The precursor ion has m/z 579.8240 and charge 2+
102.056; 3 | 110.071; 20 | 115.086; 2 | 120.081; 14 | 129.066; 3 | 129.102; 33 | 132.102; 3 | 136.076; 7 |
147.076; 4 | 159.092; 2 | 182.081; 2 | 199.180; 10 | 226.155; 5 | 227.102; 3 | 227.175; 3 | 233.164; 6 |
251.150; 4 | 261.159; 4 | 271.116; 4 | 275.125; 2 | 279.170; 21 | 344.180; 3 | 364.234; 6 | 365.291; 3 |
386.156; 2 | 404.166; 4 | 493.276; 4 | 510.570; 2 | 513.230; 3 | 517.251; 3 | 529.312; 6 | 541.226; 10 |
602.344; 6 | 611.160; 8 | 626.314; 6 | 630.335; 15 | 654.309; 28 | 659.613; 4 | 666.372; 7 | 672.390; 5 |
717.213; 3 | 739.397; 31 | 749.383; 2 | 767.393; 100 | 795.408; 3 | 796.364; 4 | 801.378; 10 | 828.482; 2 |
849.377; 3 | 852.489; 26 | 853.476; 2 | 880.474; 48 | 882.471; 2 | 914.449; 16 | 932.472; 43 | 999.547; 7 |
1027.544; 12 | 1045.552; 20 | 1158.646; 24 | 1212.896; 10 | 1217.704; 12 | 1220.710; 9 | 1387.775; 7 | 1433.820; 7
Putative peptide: ILHEHHIFL
Probability correct: 99%
PTMs: none
Formula: C56H83N15O12
Monoisotopic mass: 1157.6346 Da
Share of listed intensity explained: 64%
Backbone bonds with an ion: 8 of 8
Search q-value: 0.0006
Neutral mass: 1157.633 Da
Order not fixed by the main ion series: none
Fragment assignments:
102.056; 3 <E immonium> | 110.071; 20 <H immonium> | 115.086; 2 <none> | 120.081; 14 <F immonium> | 129.066; 3 <none> | 129.102; 33 <none> | 132.102; 3 <y1> | 136.076; 7 <none> |
147.076; 4 <none> | 159.092; 2 <none> | 182.081; 2 <none> | 199.180; 10 <a2> | 226.155; 5 <none> | 227.102; 3 <none> | 227.175; 3 <b2> | 233.164; 6 <none> |
251.150; 4 <int. LH> | 261.159; 4 <y2-H2O> | 271.116; 4 <none> | 275.125; 2 <int. HH> | 279.170; 21 <y2> | 344.180; 3 <none> | 364.234; 6 <b3> | 365.291; 3 <none> |
386.156; 2 <int. HEH-H2O> | 404.166; 4 <int. HEH> | 493.276; 4 <b4> | 510.570; 2 <none> | 513.230; 3 <none> | 517.251; 3 <int. LHEH> | 529.312; 6 <y4> | 541.226; 10 <int. HEHH> |
602.344; 6 <a5> | 611.160; 8 <none> | 626.314; 6 <none> | 630.335; 15 <b5> | 654.309; 28 <none> | 659.613; 4 <none> | 666.372; 7 <y5> | 672.390; 5 <none> |
717.213; 3 <none> | 739.397; 31 <a6> | 749.383; 2 <b6-H2O> | 767.393; 100 <b6> | 795.408; 3 <y6> | 796.364; 4 <none> | 801.378; 10 <none> | 828.482; 2 <none> |
849.377; 3 <none> | 852.489; 26 <none> | 853.476; 2 <none> | 880.474; 48 <b7> | 882.471; 2 <none> | 914.449; 16 <none> | 932.472; 43 <y7> | 999.547; 7 <a8> |
1027.544; 12 <b8> | 1045.552; 20 <y8> | 1158.646; 24 <parent> | 1212.896; 10 <none> | 1217.704; 12 <none> | 1220.710; 9 <none> | 1387.775; 7 <none> | 1433.820; 7 <none>

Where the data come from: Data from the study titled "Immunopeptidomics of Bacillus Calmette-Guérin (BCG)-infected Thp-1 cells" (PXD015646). The sample: organism: Homo sapiens infected with Mycobacterium bovis BCG; strain: THP-1; material: macrophage-like cells (PMA-differentiated); treatment: infection with BCG-GFP; extract: HLA class I-bound peptides (W6/32 immunoprecipitation); fraction: pooled even HPLC fractions. The analysis was done without digesting the sample with a protease. Acquisition instrument: Orbitrap Fusion Lumos.